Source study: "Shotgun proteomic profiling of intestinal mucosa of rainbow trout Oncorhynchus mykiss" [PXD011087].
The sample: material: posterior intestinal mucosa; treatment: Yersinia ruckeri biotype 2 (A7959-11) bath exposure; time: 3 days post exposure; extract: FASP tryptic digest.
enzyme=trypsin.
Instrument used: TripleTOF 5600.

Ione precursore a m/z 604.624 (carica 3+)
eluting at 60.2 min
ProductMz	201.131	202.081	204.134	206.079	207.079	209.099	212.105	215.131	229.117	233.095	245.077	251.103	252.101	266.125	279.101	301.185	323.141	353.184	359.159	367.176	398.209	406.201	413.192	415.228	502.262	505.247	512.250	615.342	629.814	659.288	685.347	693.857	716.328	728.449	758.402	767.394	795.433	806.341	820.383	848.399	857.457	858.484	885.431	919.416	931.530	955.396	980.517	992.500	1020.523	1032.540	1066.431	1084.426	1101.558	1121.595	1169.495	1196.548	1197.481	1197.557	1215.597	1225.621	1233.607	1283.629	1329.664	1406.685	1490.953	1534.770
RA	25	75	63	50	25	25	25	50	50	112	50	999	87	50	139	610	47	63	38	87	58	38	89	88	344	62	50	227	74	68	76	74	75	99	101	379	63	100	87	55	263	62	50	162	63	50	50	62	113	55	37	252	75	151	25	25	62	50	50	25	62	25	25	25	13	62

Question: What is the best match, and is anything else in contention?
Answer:
  DYFGAHTYELLSNPGK (very strong)

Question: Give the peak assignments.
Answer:
ion	m/z
y2+	204.134
y3+	301.185
y4+	415.228
y5+	502.262
y6+	615.342
y8+	857.457
y9+	1020.523
y10+	1121.595
y11++	629.814
y12+	1329.664
y13++	693.857
y14++	767.394
b2+	279.101
b8+	955.396
b9+	1084.426
y4-NH3+	398.209
y13-NH3++	685.347
b9-H2O+	1066.431
a2+	251.103
internal SN	202.081
internal GAH	266.125
internal FGAH	413.192

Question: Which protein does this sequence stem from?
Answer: 6-phosphogluconate dehydrogenase, decarboxylating (GSONMT00001777001, A0A060WX43), residues 448 to 463.

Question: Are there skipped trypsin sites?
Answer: No, none.

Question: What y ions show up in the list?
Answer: y2, y3, y4, y5, y6, y8, y9, y10, y11, y12, y13 and y14.